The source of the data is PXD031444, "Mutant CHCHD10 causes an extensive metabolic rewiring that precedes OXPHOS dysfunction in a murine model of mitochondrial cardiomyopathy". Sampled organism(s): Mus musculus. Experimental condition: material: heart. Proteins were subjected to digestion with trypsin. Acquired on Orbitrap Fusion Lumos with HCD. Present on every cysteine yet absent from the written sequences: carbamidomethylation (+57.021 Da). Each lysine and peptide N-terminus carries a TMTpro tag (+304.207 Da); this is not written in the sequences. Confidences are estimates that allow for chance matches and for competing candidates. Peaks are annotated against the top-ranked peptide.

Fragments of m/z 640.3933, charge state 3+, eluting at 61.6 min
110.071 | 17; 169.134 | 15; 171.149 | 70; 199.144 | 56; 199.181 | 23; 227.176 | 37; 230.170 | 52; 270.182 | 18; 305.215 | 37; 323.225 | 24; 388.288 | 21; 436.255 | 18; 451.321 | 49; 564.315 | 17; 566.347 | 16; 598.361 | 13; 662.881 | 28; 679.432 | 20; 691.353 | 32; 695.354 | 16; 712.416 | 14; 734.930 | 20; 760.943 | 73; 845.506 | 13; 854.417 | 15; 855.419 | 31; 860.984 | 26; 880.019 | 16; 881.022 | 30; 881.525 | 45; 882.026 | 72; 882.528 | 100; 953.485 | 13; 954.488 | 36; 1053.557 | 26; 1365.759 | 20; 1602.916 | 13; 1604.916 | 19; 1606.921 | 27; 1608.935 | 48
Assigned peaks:
m/z 451.321: y(1)
m/z 566.347: y(2)
m/z 679.432: y(3)
m/z 436.255: b(1)
m/z 564.315: b(2)
m/z 695.354: b(3)
m/z 734.930: b(7)²⁺
m/z 305.215: intact tag
Best hit: MQMLKLDK
P(correct): 90%
Modifications: only the fixed ones
Matched intensity: 16%
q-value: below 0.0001
Residues whose order the peaks leave open: L4-K5